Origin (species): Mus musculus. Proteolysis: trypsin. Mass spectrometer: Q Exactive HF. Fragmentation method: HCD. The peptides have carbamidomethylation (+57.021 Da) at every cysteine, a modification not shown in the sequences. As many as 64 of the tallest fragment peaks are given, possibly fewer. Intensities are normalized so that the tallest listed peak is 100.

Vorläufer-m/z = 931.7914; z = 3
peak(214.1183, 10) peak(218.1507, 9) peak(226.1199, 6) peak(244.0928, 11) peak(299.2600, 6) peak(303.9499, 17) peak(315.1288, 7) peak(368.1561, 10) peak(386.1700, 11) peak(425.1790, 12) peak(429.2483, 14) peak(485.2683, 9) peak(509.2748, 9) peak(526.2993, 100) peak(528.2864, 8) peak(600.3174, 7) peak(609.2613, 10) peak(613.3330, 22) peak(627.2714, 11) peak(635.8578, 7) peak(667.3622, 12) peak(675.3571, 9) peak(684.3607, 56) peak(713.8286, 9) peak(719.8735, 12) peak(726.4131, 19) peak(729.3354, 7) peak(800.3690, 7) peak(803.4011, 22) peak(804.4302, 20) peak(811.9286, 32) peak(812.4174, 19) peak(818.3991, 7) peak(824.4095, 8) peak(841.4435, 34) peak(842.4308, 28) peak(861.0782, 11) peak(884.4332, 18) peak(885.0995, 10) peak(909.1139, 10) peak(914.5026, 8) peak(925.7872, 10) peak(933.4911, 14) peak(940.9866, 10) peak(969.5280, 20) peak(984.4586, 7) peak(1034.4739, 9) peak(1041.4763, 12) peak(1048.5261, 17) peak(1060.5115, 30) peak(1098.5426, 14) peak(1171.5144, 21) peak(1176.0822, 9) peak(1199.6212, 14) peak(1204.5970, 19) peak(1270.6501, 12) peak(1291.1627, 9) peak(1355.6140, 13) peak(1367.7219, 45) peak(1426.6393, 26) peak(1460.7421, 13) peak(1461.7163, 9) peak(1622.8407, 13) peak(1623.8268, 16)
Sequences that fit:
#1 AAAGDGPSASEKEPSAPATEKDLSPPNAK, 0.99
Chemical formula: C117H189N33O46
Monoisotopic mass: 2792.3464 Da
Precursor mass error: +2.1 ppm
Protein: Myosin light chain kinase 2, skeletal/cardiac muscle (Mylk2, Q8VCR8)
Taxon: Mus musculus
Precursor neutral mass: 2792.352 Da
Peak assignments:
- y(2), 218.1507
- y(4), 429.2483
- y(5), 526.2993
- y(6), 613.3330
- y(7), 726.4131
- y(8), 841.4435
- y(9), 969.5280
- y(9)++, 485.2683
- y(11), 1199.6212
- y(11)++, 600.3174
- y(12), 1270.6501
- y(13), 1367.7219
- y(13)++, 684.3607
- y(14)++, 719.8735
- y(16), 1622.8407
- y(16)++, 811.9286
- y(20)++, 1048.5261
- y(23)++, 1176.0822
- y(24)++, 1204.5970
- y(27)+++, 884.4332
- b(3), 214.1183
- b(5), 386.1700
- b(8), 627.2714
- b(13), 1171.5144
- b(15), 1355.6140
- b(16), 1426.6393
- b(16)++, 713.8286
- b(22)++, 1034.4739
- y(5)-NH3, 509.2748
- y(8)-NH3, 824.4095
- y(13)-H2O++, 675.3571
- y(16)-NH3++, 803.4011
- b(5)-H2O, 368.1561
- b(6)-H2O, 425.1790
- b(8)-H2O, 609.2613
- precursor-H2O+++, 925.7872
- int(AGD), 244.0928
- int(AAGD), 315.1288